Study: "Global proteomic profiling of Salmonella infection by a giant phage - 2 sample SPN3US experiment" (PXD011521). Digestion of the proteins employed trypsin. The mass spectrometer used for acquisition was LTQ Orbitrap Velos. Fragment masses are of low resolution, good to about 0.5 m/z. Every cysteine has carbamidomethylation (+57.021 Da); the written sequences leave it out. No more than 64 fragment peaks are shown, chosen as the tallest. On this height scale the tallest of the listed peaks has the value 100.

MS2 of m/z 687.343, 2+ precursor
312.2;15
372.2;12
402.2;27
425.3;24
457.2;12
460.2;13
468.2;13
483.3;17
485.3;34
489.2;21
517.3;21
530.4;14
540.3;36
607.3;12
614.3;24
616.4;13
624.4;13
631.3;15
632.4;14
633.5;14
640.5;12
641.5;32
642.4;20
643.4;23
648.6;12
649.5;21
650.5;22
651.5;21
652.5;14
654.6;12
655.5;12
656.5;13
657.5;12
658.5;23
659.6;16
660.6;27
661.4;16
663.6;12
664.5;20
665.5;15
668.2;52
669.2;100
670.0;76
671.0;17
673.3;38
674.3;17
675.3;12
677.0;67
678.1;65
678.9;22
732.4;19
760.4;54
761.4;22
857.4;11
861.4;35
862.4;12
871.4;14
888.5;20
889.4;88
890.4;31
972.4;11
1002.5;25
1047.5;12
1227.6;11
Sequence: AGDQIQ(+0.98)SGVDAAIK (99%)
PTMs: deamidation on Q6 | Intensity explained: 31% | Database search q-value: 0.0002 | Precursor neutral mass: 1372.671 Da
Annotation:
b4+	372.2
y4+	402.2
a5+	457.2
b5-NH3+	468.2
b5+	485.3
y5+	517.3
b6+	614.3
y6+	616.4
y7+	673.3
y7+ M+1	674.3
y8+	760.4
y8+ M+1	761.4
b9+	857.4
y9-H2O+	871.4
y9+	889.4
y9+ M+1	890.4
b10+	972.4
y10+	1002.5
b13+	1227.6